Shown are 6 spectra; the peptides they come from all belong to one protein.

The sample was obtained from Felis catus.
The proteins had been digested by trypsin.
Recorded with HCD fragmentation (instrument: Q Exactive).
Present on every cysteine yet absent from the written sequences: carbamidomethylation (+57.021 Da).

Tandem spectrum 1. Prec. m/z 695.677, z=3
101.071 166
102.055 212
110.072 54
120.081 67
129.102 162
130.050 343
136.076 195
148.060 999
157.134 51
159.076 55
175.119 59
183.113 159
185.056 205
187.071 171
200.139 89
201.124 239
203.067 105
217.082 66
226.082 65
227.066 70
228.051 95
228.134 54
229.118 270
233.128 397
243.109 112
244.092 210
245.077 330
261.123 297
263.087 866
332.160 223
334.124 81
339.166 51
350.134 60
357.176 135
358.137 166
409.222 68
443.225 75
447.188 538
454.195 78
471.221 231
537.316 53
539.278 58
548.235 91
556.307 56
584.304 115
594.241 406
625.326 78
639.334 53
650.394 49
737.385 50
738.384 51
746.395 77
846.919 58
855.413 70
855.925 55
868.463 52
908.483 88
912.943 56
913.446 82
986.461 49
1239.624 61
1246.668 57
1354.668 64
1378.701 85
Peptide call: IDQNIEELKGHLTPYADE (99%)
Fragment annotation:
148.060 y1
263.087 y2
447.188 int(PYAD)
594.241 y5
233.128 int(PY-CO)
130.050 y1-H2O
245.077 y2-H2O
261.123 int(PY)
229.118 b2
201.124 a2
471.221 b4
332.160 int(PYA)
102.055 imm(E)
244.092 int(DQ)
136.076 imm(Y)
187.071 int(AD)
101.071 imm(Q)
358.137 int(DQN)
357.176 b3
584.304 b5
243.109 int(QN)
200.139 int(NI-CO)
334.124 y3
454.195 b4-NH3
746.395 b13++
443.225 a4
409.222 int(GHLT)
1354.668 y12-H2O
350.134 int(YAD)
556.307 a5
855.925 y15-H2O++
159.076 int(AD-CO)
110.072 imm(H)
228.134 int(NI)
639.334 b11++
339.166 b3-H2O
737.385 b13-H2O++
986.461 y17++

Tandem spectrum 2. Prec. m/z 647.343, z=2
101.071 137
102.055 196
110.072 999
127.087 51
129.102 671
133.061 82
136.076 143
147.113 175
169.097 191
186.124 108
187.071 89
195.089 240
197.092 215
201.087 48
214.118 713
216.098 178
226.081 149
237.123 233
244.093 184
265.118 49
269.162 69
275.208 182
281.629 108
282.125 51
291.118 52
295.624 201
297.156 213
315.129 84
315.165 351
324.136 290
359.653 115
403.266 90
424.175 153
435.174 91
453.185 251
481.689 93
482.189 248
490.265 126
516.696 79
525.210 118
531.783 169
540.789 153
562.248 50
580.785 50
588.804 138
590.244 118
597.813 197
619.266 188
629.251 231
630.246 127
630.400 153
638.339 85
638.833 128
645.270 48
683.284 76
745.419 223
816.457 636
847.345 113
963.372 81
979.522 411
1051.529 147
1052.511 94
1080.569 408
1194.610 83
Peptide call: VNTYADNLQKK (99%)
Fragment annotation:
214.118 b2
129.102 y1-H2O
816.457 y7
979.522 y8
1080.569 y9
315.165 b3
237.123 int(TY-CO)
745.419 y6
197.092 b2-NH3
297.156 b3-H2O
597.813 y10++
275.208 y2
216.098 int(NT)
147.113 y1
531.783 y9-H2O++
630.400 y5
540.789 y9++
136.076 imm(Y)
588.804 y10-H2O++
101.071 imm(Q)
638.833 precursor-NH3++
490.265 y8++
186.124 a2
403.266 y3
187.071 int(AD)
638.339 precursor-H2O++
1194.610 y10
265.118 int(TY)

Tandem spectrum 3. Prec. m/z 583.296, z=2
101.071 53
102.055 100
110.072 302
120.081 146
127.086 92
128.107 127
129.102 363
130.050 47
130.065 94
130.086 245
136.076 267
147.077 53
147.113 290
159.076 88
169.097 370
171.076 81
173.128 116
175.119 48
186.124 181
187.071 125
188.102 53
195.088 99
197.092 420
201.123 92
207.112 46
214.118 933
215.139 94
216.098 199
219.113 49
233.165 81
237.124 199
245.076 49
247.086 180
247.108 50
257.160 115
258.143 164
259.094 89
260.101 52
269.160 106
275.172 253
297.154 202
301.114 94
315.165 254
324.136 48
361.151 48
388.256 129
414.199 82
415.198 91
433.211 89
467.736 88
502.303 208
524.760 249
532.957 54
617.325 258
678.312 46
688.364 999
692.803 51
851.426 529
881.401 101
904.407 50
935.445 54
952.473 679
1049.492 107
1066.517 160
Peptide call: VNTYADNLQK (99%)
Fragment annotation:
688.364 y6
214.118 b2
952.473 y8
851.426 y7
197.092 b2-NH3
129.102 y1-H2O
147.113 y1
136.076 imm(Y)
617.325 y5
315.165 b3
275.172 y2
524.760 y9-H2O++
130.086 y1-NH3
502.303 y4
297.154 b3-H2O
216.098 int(NT)
186.124 a2
258.143 y2-NH3
1066.517 y9
388.256 y3
187.071 int(AD)
257.160 y2-H2O
1049.492 y9-NH3
301.114 int(ADN)
467.736 y8-H2O++
159.076 int(AD-CO)
414.199 int(ADNL)
935.445 y8-NH3
188.102 int(NT-CO)
101.071 imm(Q)

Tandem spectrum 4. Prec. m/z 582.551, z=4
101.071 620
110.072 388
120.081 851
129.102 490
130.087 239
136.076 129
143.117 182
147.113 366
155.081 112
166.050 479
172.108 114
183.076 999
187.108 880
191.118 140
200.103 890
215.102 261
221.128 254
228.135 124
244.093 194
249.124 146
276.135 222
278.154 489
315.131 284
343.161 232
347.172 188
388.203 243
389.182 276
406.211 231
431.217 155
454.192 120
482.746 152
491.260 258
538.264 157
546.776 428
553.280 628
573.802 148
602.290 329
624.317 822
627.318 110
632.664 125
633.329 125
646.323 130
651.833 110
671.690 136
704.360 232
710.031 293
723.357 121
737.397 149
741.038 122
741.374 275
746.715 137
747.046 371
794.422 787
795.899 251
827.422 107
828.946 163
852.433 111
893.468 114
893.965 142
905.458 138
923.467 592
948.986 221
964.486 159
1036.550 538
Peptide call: AQDVQEKLNHQLEGLAFQMK (99%)
Fragment annotation:
183.076 b2-NH3
200.103 b2
187.108 int(DV-CO)
120.081 imm(F)
624.317 y5
794.422 y7
553.280 y4
101.071 imm(Q)
923.467 y8
1036.550 y9
129.102 y1-H2O
278.154 y2
110.072 imm(H)
147.113 y1
710.031 y18+++
315.131 b3
389.182 y3-NH3
215.102 int(DV)
795.899 b14++
388.203 y3-H2O
130.087 y1-NH3
343.161 int(QDV)
406.211 y3
276.135 int(FQ)
948.986 y16-NH3++
244.093 int(QD)
347.172 int(AFQ)
828.946 y14++
431.217 b11+++
737.397 y6
573.802 y10-H2O++
893.965 y15++ M+1
905.458 y8-H2O
671.690 y17+++
646.323 b11++
228.135 int(VQ)
893.468 y15++
172.108 a2
852.433 b15++

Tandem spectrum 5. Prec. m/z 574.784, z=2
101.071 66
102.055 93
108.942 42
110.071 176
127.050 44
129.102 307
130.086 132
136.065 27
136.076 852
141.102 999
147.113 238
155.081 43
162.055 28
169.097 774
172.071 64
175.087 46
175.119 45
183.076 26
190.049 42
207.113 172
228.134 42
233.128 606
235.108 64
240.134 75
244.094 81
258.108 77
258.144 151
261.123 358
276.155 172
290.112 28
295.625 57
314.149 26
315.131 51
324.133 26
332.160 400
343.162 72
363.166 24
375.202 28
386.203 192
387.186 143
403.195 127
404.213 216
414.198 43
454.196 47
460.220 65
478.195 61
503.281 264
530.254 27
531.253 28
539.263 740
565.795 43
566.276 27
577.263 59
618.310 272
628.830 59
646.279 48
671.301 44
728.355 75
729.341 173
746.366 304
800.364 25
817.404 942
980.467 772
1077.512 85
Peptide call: APYAQDVQEK (99%)
Fragment annotation:
141.102 a2
817.404 y7
136.076 imm(Y)
169.097 b2
980.467 y8
539.263 y9++
233.128 int(PY-CO)
332.160 b3
261.123 int(PY)
129.102 y1-H2O
746.366 y6
618.310 y5
503.281 y4
147.113 y1
404.213 y3
386.203 y3-H2O
729.341 y6-NH3
276.155 y2
207.113 int(YA-CO)
258.144 y2-H2O
387.186 y3-NH3
130.086 y1-NH3
403.195 b4
102.055 imm(E)
1077.512 y9
244.094 int(QD)
258.108 int(QE)
728.355 y6-H2O
343.162 int(QDV)
101.071 imm(Q)
460.220 int(PYAQ)
235.108 int(YA)
478.195 int(YAQD)
315.131 int(AQD)
646.279 b6
414.198 int(AQDV)
228.134 int(VQ)
375.202 a4
531.253 b5
530.254 y9-H2O++
314.149 b3-H2O
363.166 int(YAQ)

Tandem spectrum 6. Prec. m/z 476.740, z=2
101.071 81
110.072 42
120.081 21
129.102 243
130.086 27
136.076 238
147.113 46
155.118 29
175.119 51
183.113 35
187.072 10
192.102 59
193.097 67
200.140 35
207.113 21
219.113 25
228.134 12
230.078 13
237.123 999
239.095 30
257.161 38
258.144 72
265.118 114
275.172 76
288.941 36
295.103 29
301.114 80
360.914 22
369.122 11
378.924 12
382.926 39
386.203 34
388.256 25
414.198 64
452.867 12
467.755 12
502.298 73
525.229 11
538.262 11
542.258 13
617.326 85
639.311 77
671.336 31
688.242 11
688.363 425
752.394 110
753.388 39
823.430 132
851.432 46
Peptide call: TYADNLQK (99%)
Fragment annotation:
237.123 a2
688.363 y6
129.102 y1-H2O
136.076 imm(Y)
265.118 b2
617.326 y5
101.071 imm(Q)
301.114 int(ADN)
275.172 y2
502.298 y4
258.144 y2-NH3
414.198 int(ADNL)
851.432 y7
147.113 y1
257.161 y2-H2O
200.140 int(NL-CO)
671.336 y6-NH3
130.086 y1-NH3
388.256 y3
230.078 int(DN)
228.134 int(NL)
187.072 int(AD)

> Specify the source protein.
Apolipoprotein A-IV (APOA4, M3W955).

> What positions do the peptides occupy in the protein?
VNTYADNLQK (69-78), VNTYADNLQKK (69-79), TYADNLQK (71-78), IDQNIEELKGHLTPYADE (190-207), APYAQDVQEK (224-233), AQDVQEKLNHQLEGLAFQMK (227-246).

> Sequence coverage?
A total of 52 of 382 residues (14%).